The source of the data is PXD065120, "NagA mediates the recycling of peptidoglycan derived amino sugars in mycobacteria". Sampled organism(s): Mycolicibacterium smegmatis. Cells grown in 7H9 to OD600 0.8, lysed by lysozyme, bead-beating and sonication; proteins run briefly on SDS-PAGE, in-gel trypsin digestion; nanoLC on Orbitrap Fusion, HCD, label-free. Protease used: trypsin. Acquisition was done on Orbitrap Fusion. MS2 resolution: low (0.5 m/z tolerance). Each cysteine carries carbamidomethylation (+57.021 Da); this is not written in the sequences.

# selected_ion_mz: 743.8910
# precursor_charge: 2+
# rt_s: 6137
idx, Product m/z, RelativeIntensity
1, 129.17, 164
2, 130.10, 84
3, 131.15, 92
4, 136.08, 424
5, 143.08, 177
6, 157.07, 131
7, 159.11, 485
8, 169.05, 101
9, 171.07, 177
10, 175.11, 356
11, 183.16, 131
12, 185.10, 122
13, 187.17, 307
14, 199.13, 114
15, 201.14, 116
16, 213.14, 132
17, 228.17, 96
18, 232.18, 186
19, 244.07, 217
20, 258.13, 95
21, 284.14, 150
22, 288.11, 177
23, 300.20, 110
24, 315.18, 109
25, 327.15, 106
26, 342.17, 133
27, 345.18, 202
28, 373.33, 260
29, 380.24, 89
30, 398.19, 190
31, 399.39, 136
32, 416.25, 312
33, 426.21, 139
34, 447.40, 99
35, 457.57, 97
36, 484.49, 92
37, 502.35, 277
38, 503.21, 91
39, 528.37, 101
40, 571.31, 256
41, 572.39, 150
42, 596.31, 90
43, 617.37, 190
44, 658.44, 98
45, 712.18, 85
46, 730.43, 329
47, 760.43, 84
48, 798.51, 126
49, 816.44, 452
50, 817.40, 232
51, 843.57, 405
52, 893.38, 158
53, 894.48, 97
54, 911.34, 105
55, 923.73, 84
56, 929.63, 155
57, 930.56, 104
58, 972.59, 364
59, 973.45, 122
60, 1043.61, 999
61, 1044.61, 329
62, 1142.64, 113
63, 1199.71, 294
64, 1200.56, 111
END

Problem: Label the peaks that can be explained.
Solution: y1 at 175.11; y3 at 373.33; y4 at 502.35; y5 at 617.37; y6 at 730.43; y7 at 843.57; y8 at 972.59; y9 at 1043.61; y10 at 1142.64; y11 at 1199.71; b2 at 159.11; b3 at 288.11; b4 at 345.18; y1-18 at 157.07; b4-18 at 327.15; b5-18 at 426.21; a2 at 131.15; a5 at 416.25; y4 isotope at 503.21; y8 isotope at 973.45; y9 isotope at 1044.61; y11 isotope at 1200.56

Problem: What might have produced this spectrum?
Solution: TGEGVAELLDEVVR
Certainty: 99%

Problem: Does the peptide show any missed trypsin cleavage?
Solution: No, none.

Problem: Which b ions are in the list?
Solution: b2, b3 and b4.